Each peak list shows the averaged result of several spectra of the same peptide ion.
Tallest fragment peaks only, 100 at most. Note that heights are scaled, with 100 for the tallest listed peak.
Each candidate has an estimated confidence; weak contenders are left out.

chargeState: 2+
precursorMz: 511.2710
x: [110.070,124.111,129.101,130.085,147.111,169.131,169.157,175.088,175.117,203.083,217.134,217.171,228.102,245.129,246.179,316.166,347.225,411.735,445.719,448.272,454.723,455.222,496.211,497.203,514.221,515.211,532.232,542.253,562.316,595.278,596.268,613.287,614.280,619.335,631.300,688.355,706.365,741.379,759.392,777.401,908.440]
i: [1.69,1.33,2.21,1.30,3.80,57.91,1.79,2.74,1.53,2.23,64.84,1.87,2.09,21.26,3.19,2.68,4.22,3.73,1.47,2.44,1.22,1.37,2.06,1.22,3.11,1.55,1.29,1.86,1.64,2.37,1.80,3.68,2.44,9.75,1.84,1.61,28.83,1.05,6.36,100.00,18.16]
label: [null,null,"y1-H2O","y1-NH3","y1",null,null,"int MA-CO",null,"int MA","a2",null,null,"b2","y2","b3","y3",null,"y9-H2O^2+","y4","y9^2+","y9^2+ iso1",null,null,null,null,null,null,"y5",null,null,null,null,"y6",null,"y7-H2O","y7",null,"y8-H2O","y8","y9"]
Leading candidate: LMASGNTTVK
Chance of being right: 99%
Modified residues: none | Chemical formula: C42H76N12O15S | Share of listed intensity explained: 75% | Source protein: Pilin (traA, P04737) | Species: Escherichia coli

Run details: Organism: Escherichia coli. Dissociation method: HCD.